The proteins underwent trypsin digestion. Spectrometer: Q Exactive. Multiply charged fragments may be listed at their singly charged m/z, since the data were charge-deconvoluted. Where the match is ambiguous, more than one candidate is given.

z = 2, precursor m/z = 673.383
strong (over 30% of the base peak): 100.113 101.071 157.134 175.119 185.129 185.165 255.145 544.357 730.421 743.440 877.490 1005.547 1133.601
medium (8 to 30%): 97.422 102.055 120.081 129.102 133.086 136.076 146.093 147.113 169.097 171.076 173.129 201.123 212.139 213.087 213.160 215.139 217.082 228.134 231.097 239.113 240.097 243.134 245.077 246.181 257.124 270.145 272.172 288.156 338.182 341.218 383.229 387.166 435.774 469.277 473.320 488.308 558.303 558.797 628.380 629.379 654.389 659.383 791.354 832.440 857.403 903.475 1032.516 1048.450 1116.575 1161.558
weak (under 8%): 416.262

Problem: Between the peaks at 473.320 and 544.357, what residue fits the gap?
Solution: Delta = 71.037; match: alanine (A) (residue mass 71.037).

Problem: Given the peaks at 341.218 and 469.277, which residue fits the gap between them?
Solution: A residue mass of 128.059, that of glutamine (Q), matches the observed gap of 128.059.

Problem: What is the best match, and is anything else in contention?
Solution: LVQQFADAGIRK
Reliability: 99%

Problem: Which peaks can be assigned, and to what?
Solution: 877.490 [y8+], 185.165 [a2+], 544.357 [y5+], 1005.547 [y9+], 730.421 [y7+], 101.071 [immonium Q], 1133.601 [y10+], 129.102 [y1-H2O+], 659.383 [y6+], 213.160 [b2+], 120.081 [immonium F], 341.218 [b3+], 147.113 [y1+], 473.320 [y4+], 1116.575 [y10-NH3+], 558.797 [y10-NH3++], 558.303 [y10-H2O++], 469.277 [b4+]

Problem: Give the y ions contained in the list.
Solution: y1, y4, y5, y6, y7, y8, y9 and y10.

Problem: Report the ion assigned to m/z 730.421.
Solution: m/z 730.421 is y7+: the last 7 residues (ADAGIRK), charge 1+.